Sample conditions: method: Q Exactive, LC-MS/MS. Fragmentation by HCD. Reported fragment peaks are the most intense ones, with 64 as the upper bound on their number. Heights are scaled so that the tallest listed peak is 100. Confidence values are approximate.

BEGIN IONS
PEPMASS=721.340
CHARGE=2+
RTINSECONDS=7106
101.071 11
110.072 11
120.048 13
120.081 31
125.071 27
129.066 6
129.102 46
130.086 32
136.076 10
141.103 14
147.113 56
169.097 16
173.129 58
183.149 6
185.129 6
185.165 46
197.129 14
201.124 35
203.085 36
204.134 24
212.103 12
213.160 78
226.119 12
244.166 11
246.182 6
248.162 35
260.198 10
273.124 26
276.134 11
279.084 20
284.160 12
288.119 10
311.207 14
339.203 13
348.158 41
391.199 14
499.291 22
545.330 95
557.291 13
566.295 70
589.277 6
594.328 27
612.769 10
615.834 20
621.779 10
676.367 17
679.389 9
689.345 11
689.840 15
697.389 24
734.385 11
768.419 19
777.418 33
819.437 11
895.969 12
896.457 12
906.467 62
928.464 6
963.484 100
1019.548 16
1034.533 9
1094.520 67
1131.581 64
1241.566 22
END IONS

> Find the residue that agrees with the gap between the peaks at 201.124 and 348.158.
The gap amounts to 147.034; the matching residue is methionine (M) with oxidation at residue mass 147.035.

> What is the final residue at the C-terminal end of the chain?
Lysine [K].

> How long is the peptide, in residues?
13 residues.

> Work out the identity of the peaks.
147.113 [y1+], 248.162 [y2+], 545.330 [y5+], 676.367 [y6+], 777.418 [y7+], 906.467 [y8+], 963.484 [y9+], 1094.520 [y10+], 1241.566 [y11+], 201.124 [b2+], 348.158 [b3+], 129.102 [y1-H2O+], 130.086 [y1-NH3+], 612.769 [y11-NH3++], 284.160 [b3-CH4SO+], 173.129 [a2+], 689.345 [parent-CH4SO++], 279.084 [M[Oxidation]M internal], 288.119 [GET internal]

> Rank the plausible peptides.
SLM[Oxidation]MGETMPSITK 99%

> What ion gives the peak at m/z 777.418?
The signal at m/z 777.418 is annotated y7+: the last 7 residues (TMPSITK), charge 1+.

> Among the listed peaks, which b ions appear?
b2 and b3.